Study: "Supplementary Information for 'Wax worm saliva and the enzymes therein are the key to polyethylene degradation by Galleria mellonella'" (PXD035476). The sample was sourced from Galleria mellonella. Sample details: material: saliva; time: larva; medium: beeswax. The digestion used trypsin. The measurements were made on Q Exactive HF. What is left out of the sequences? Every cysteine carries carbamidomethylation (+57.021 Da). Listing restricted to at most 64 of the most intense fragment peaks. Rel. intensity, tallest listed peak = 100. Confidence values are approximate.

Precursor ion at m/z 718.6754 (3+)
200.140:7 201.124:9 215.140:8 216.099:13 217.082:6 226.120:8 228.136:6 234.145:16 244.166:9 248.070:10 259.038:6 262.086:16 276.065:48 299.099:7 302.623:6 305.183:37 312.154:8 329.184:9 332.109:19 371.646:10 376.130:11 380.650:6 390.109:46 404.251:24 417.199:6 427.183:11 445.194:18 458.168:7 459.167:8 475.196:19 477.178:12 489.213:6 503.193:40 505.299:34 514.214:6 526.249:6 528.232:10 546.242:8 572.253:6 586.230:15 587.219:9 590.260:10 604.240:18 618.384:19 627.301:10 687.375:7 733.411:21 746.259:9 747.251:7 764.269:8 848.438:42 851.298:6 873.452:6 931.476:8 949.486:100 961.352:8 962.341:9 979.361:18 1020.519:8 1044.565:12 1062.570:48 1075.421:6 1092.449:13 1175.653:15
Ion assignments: 234.15: y(2) +SK; 305.18: y(3) +A; 404.25: y(4) +V; 505.30: y(5) +T; 618.38: y(6) +I; 733.41: y(7) +D; 848.44: y(8) +D; 949.49: y(9) +T; 1062.57: y(10) +L; 1175.65: y(11) +L; 276.07: b(2) +DC; 390.11: b(3) +N; 503.19: b(4) +I; 604.24: b(5) +T; 764.27: b(6) +C; 851.30: b(7) +S; 979.36: b(8) +Q; 1092.45: b(9) +L; 931.48: y(9)-H2O; 1044.57: y(10)-H2O; 586.23: b(5)-H2O; 587.22: b(5)-NH3; 746.26: b(6)-H2O; 747.25: b(6)-NH3; 961.35: b(8)-H2O; 962.34: b(8)-NH3; 1075.42: b(9)-NH3; 248.07: a(2); 475.20: a(4); 200.14: internal NI-CO; 201.12: internal TV; 215.14: internal IT; 216.10: internal SQ; 217.08: internal TD; 228.14: internal NI; 262.09: internal TC; 329.18: internal NIT; 332.11: internal TDD; 376.13: internal CSQ; 445.19: internal LTDD; 477.18: internal TCSQ; 489.21: internal CNIT
Putative peptide: DCNITCSQLLTDDITVASK
Confidence: high
Modifications: only the fixed ones
Monoisotopic mass: 2152.9980 Da
Intensity explained: 83%
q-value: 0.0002